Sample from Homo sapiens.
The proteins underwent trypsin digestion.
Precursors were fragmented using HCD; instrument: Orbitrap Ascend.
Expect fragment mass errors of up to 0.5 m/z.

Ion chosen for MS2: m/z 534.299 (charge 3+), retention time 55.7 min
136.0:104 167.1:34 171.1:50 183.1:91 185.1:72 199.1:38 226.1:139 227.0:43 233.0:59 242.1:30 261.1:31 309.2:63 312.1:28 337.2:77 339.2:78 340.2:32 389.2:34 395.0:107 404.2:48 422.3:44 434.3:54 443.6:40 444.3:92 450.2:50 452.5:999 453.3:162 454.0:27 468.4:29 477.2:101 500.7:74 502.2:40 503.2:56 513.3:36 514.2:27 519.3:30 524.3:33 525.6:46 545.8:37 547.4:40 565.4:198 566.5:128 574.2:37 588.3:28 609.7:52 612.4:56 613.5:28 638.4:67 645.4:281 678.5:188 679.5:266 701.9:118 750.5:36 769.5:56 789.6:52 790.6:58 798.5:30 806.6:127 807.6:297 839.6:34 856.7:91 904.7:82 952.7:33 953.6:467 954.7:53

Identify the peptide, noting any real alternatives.
TPIAAGHPSMNLLLR(+10.01)
Posterior probability: 99%
Other contenders: none

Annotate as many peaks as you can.
953.6 -> y8, 645.4 -> y12(2+), 565.4 -> y10-H2O(2+), 701.9 -> y13(2+), 477.2 -> y8(2+), 856.7 -> y7, 185.1 -> y1, 638.4 -> y5, 769.5 -> y6, 954.7 -> y8 iso1, 171.1 -> a2, 199.1 -> b2, 545.8 -> y9(2+), 750.5 -> y14(2+), 167.1 -> y1-H2O, 524.3 -> y4, 312.1 -> b3

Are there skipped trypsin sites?
No.

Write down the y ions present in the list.
y1, y4, y5, y6, y7, y8, y9, y12, y13 and y14.

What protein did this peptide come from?
Isocitrate dehydrogenase [NAD] subunit alpha, mitochondrial (IDH3A, P50213), residues 101 to 115.

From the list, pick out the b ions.
b2 and b3.